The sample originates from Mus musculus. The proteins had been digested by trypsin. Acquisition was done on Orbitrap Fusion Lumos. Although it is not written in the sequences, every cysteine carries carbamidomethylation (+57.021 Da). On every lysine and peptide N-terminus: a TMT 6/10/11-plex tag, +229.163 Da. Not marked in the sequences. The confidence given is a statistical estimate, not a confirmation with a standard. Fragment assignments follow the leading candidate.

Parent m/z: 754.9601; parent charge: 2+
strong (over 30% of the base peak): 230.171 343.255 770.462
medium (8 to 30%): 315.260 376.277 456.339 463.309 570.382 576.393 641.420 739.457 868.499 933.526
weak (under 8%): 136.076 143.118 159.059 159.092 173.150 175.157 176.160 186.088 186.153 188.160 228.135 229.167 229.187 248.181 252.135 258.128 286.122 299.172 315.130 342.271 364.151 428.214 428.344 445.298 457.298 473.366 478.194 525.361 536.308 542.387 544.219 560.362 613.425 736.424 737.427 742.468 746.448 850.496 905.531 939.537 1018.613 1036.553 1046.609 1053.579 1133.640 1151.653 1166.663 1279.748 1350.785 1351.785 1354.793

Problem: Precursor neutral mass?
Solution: Mass (neutral) 1507.906 Da, computed as (m/z − 1.00728) × 2.

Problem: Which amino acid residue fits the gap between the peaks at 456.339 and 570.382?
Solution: The match is asparagine (N): gap 114.043, residue mass 114.043.

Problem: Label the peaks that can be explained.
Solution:
y1	376.28
y2	463.31
y3	576.39
y4	739.46
y5	868.50
y6	939.54
y7	1053.58
y8	1166.66
b1	343.26
b2	456.34
b3	570.38
b4	641.42
b5	770.46
b6	933.53
b7	1046.61
b8	1133.64
y2-H2O	445.30
y5-H2O	850.50
y7-NH3	1036.55
a1	315.26
a2	428.34
a3	542.39
a4	613.43
a5	742.47
a6	905.53
a7	1018.61
prec-NH3++	746.45
NA internal	186.09
LN internal	228.14
LNA internal	299.17
NAE internal	315.13
AEY internal	364.15
LNAE internal	428.21
NAEY internal	478.19
Imm-Y	136.08
whole tag	230.17

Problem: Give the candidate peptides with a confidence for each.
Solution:
  LLNAEYISK (99%)

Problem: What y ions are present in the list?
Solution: y1, y2, y3, y4, y5, y6, y7 and y8.

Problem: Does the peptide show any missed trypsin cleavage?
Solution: There are none.

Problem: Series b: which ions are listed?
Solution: b1, b2, b3, b4, b5, b6, b7 and b8.